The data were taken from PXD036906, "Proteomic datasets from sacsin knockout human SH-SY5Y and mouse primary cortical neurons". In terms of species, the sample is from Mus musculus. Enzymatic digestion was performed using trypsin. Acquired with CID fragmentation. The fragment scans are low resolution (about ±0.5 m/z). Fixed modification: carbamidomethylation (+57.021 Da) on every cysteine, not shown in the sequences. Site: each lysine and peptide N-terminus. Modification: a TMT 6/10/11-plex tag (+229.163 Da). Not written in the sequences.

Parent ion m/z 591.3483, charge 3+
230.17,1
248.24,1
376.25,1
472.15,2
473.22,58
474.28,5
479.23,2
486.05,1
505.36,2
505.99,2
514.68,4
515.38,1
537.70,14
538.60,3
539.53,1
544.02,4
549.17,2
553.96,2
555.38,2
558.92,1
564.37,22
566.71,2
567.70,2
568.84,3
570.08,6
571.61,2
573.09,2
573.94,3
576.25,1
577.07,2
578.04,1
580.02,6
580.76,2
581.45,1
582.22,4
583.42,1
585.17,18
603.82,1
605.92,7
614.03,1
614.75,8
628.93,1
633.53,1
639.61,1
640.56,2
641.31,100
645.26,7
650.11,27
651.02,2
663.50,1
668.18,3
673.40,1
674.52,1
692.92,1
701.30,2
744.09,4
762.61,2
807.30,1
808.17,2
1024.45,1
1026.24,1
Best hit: AEQQQTLVTAPK, strong, 90%
Mods: only the fixed ones; Elemental formula: C72[13C]8H136N18[15N]2O24; Explained intensity: 70%; Bonds covered: 4 of 11; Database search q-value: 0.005; Source protein: Monocarboxylate transporter 7 (Slc16a6, B1AT66); Residues: 348-359; Organism: Mus musculus; Residues whose order the peaks leave open: A1-L7, P11-K12
Fragment matches: {"y(2)": 473.22, "y(2)+i": 474.28, "b(7)²⁺": 514.68, "b(8)²⁺": 564.37, "precursor-H2O³⁺": 585.17, "b(9)²⁺": 614.75, "b(10)-H2O²⁺": 641.31, "y(4)": 645.26, "b(10)²⁺": 650.11, "b(4)-H2O": 668.18, "y(5)": 744.09}